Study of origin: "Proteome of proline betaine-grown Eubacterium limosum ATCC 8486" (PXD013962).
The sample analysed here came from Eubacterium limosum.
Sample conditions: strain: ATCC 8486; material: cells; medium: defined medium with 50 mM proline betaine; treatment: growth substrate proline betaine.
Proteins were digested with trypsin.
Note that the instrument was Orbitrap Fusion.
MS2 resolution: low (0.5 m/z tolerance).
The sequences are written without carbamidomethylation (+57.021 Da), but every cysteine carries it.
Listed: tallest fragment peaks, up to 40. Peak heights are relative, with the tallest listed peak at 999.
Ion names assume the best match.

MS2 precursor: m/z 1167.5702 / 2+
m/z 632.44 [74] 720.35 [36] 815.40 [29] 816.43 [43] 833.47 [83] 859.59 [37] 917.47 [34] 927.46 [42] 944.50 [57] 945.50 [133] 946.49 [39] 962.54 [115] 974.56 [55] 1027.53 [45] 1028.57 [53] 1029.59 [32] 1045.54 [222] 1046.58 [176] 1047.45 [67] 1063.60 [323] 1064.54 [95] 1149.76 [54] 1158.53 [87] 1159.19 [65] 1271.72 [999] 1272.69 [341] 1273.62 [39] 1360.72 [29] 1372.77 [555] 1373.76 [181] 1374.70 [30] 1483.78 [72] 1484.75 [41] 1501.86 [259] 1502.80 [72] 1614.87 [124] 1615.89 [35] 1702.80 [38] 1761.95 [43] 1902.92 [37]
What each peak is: 632.44 is y6 | 720.35 is b6 | 815.40 is b7-H2O | 816.43 is b7-NH3 | 833.47 is b7 | 859.59 is y8 | 944.50 is b8-H2O | 945.50 is b8-NH3 | 946.49 is b8-NH3 iso1 | 962.54 is b8 | 974.56 is y9 | 1027.53 is y10-H2O | 1028.57 is y10-NH3 | 1029.59 is y10-NH3 iso1 | 1045.54 is b9-H2O or y10 | 1063.60 is b9 | 1064.54 is b9 iso1 | 1158.53 is precursor-H2O²⁺ | 1271.72 is y12 | 1272.69 is y12 iso1 | 1360.72 is b12 | 1372.77 is y13 | 1373.76 is y13 iso1 | 1483.78 is y14-H2O | 1501.86 is y14 | 1502.80 is y14 iso1 | 1614.87 is y15 | 1615.89 is y15 iso1 | 1702.80 is b15 | 1761.95 is y16 | 1902.92 is b17
Best candidate: SNLEEFLETPEADNLSLDVAK - 0.99
Mods: none
Chemical formula: C101H160N24O39
Calculated monoisotopic mass: 2333.1275 Da
Precursor mass error: -0.7 ppm
Explained intensity: 89%
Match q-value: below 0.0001
Protein: PTS glucose transporter subunit IIA (B2M23_10370, A0AAC9W2Q2)
Protein positions: 555-575
Species: Eubacterium limosum
Stretches of unproven order: S1-E5, P10-A12, N14-L15, S16-L17, D18-K21